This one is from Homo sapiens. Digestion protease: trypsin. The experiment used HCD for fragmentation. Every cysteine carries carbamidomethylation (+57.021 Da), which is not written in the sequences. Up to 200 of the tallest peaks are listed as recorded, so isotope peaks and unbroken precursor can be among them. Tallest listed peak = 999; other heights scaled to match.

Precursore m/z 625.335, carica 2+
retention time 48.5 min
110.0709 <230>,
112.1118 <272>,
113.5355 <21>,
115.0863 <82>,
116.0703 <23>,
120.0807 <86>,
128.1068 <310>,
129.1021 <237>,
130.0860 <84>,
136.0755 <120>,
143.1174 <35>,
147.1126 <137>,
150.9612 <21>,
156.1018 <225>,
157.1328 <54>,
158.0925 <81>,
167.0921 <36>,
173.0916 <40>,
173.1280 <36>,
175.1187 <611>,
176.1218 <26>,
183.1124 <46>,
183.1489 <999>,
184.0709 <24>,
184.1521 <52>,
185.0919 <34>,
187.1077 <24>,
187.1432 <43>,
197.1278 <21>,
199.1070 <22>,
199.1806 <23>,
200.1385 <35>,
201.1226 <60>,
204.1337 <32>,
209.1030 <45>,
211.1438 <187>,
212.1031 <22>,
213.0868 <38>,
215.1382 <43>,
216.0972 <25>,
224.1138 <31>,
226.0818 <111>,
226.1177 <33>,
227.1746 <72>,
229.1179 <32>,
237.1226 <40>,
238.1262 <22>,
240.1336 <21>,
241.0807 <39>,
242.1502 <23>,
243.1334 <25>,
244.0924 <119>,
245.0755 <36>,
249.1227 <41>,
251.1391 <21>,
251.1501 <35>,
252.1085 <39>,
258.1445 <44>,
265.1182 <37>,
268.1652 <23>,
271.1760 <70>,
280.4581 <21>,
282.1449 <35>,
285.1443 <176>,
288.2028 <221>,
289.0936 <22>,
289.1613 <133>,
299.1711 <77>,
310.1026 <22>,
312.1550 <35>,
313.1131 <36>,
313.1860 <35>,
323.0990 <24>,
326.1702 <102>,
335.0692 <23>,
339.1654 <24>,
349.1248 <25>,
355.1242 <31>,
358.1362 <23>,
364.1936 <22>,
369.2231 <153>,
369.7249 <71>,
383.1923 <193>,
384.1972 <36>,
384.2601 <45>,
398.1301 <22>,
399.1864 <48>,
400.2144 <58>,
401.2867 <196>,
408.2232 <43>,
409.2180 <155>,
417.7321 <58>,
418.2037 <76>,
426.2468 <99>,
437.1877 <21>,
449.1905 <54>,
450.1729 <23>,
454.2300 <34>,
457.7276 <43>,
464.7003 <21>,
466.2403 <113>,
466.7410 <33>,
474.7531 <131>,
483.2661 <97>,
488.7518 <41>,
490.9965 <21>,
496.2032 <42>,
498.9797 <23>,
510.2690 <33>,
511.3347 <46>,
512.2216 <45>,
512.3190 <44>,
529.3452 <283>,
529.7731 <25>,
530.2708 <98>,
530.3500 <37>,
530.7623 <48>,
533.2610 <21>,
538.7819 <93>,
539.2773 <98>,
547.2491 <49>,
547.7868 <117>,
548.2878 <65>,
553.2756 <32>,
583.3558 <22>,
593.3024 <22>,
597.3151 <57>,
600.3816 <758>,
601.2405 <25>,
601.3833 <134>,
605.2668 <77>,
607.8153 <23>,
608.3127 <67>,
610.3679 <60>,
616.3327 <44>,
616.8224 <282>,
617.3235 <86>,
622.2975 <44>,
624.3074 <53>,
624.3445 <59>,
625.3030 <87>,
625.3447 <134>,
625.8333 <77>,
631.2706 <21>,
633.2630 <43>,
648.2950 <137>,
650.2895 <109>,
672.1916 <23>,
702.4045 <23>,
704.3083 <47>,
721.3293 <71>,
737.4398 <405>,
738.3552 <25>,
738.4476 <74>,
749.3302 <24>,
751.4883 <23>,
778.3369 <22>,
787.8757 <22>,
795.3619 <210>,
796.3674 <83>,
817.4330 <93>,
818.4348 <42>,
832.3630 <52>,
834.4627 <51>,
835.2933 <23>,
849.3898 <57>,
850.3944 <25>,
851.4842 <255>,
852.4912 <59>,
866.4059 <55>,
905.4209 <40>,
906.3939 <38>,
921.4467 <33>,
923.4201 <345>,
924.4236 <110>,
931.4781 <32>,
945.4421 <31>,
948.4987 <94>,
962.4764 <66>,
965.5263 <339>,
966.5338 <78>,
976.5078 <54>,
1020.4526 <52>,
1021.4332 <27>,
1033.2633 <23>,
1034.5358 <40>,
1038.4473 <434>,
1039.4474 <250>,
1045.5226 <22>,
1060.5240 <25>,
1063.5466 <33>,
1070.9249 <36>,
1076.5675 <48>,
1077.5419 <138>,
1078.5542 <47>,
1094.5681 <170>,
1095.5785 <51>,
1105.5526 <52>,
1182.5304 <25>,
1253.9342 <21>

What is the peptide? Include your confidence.
(ac)-LENNHAQLLR
Confidence: high, 99%
Next best: none

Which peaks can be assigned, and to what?
ion	m/z
imm H	110.0709
a1	128.1068
b1	156.1018
y1-NH3	158.0925
y1	175.1187
y1 13C	176.1218
int LL-CO	199.1806
int HA	209.1030
int EN-CO	216.0972
int NH-CO	224.1138
int EN-H2O	226.0818
int LL	227.1746
int QL	242.1502
int EN	244.0924
int NH	252.1085
y2-NH3	271.1760
b2	285.1443
y2	288.2028
int AQL	313.1860
int ENN	358.1362
y6++	369.2231
y6++ 13C	369.7249
y3-NH3	384.2601
b3	399.1864
y3	401.2867
y7-NH3++	417.7321
y7++	426.2468
int NNHA	437.1877
y8-NH3++	474.7531
y8++	483.2661
b4-NH3	496.2032
y4-H2O	511.3347
y4-NH3	512.3190
y4	529.3452
y4 13C	530.3500
y9-H2O++	538.7819
y9-NH3++	539.2773
y9++	547.7868
y9++ 13C	548.2878
y5-NH3	583.3558
y5	600.3816
y5 13C	601.3833
p-H2O++	616.3327
p-NH3++	616.8224
p-NH3++ 13C	617.3235
a5	622.2975
b5-NH3	633.2630
b5	650.2895
b6	721.3293
y6	737.4398
y6 13C	738.4476
b7-NH3	832.3630
y7-NH3	834.4627
b7	849.3898
b7 13C	850.3944
y7	851.4842
y7 13C	852.4912
b8-NH3	945.4421
y8-NH3	948.4987
b8	962.4764
y8	965.5263
y8 13C	966.5338
y9-H2O	1076.5675
y9-NH3	1077.5419
y9-NH3 13C	1078.5542
y9	1094.5681
y9 13C	1095.5785

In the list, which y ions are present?
y1, y2, y3, y4, y5, y6, y7, y8 and y9.

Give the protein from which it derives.
Caveolae-associated protein 2 (CAVIN2, O95810), residues 142 to 151.

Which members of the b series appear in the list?
b1, b2, b3, b5, b6, b7 and b8.